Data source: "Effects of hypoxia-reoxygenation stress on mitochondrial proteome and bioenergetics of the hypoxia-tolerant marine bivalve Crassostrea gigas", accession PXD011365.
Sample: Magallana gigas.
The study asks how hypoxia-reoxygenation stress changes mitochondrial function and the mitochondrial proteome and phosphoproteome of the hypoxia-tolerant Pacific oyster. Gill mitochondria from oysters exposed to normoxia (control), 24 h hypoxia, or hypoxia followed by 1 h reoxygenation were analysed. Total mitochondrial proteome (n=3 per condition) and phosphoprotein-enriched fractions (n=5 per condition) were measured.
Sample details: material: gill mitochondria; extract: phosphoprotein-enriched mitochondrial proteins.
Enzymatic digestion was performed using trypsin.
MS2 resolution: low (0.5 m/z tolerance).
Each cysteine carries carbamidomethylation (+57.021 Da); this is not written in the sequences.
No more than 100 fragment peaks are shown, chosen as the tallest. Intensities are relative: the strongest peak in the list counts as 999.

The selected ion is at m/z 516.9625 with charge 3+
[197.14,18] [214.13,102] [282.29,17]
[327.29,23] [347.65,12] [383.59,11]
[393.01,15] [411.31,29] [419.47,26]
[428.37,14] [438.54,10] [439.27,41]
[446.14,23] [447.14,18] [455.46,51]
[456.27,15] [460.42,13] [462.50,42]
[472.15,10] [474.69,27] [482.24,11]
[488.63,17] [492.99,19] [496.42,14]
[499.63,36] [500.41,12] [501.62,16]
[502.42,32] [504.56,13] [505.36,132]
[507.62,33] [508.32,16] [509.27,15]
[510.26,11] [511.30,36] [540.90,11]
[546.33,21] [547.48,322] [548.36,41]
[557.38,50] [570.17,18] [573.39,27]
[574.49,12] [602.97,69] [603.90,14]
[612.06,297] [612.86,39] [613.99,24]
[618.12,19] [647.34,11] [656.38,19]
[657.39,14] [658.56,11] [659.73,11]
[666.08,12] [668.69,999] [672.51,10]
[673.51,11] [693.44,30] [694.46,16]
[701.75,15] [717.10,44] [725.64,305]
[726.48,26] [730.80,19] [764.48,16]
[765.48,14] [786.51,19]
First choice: VNIEGLHNVLELAK
Conf.: secure
Elemental formula: C69H117N19O21; Precursor mass error: -0.9 ppm; Cleavages seen: 6 of 13; Observed mass: 1547.866 Da; Residues whose order the peaks leave open: G5-L6, H7-V9, L10-K14
Explained peaks:
ion	m/z
b2	214.13
b3	327.29
y8^2	462.50
y10^2	547.48
y5	573.39
y5 M+1	574.49
y11^2	612.06
y12^2	668.69
y13^2	725.64